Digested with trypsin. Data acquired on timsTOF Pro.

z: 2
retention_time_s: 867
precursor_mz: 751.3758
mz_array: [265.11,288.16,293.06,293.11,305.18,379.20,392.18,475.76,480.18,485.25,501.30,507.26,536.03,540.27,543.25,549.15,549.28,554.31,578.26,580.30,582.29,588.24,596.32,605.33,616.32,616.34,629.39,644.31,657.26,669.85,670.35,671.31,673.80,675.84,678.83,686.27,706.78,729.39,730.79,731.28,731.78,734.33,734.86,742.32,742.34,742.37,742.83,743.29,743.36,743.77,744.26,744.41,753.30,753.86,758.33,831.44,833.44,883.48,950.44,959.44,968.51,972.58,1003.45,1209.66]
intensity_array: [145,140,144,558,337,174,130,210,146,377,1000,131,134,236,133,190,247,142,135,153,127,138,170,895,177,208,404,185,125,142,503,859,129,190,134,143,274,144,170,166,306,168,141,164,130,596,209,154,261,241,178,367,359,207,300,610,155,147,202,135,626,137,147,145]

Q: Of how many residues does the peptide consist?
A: It contains 13 residues.

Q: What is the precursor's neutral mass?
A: It is 1500.737 Da, since (m/z − 1.00728) × 2 gives that value.

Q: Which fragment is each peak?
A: 305.18 (y3 +GTK); 501.30 (y5 +PV); 629.39 (y6 +K); 744.41 (y7 +D); 831.44 (y8 +S); 968.51 (y9 +H); 1209.66 (y11 +LQ); 605.33 (y11^2+); 669.85 (y12^2+ +E); 293.11 (b2 +YE); 671.31 (b5 +LQH); 758.33 (b6 +S); 475.76 (y9-H2O^2+); 540.27 (y10-NH3^2+); 596.32 (y11-H2O^2+); 265.11 (a2); 742.37 (p-H2O^2+)

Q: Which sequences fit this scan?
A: YELQHSDKPVGTK
Probability correct: 99%

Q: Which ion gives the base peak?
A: m/z: 501.30 | Ion: y5 | Description: the last 5 residues (PVGTK), charge 1+